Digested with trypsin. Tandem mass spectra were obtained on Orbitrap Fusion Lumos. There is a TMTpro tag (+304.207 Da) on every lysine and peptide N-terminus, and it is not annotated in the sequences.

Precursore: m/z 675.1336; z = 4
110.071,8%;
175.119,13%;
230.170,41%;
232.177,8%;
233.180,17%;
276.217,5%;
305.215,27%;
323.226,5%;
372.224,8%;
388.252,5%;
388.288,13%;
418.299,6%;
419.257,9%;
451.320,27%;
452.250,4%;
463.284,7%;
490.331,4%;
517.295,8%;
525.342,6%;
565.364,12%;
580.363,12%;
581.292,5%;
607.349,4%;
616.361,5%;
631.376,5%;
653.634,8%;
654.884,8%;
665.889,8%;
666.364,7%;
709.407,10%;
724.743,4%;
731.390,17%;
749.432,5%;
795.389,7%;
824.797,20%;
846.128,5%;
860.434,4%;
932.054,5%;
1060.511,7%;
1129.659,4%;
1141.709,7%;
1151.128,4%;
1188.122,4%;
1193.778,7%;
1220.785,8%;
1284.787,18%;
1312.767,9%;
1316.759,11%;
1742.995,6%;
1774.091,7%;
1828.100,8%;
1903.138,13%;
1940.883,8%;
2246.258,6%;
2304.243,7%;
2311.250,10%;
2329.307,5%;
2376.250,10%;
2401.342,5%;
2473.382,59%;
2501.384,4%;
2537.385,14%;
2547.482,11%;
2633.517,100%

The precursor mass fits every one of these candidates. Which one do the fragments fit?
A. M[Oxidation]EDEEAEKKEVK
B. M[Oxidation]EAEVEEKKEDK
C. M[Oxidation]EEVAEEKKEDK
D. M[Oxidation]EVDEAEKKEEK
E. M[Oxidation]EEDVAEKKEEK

The peptide is M[Oxidation]EVDEAEKKEEK (D).

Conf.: very high, 99%
Fragment assignments: 451.32 (y1), 580.36 (y2), 709.41 (y3), 1141.71 (y4), 525.34 (y5 3+), 1774.09 (y7), 1903.14 (y8), 2246.26 (y11), 749.43 (y11 3+), 452.25 (b1), 581.29 (b2), 795.39 (b4), 517.30 (b2-CH4SO), 616.36 (b3-CH4SO), 731.39 (b4-CH4SO), 860.43 (b5-CH4SO), 1060.51 (b7-CH4SO), 305.22 (tag ion)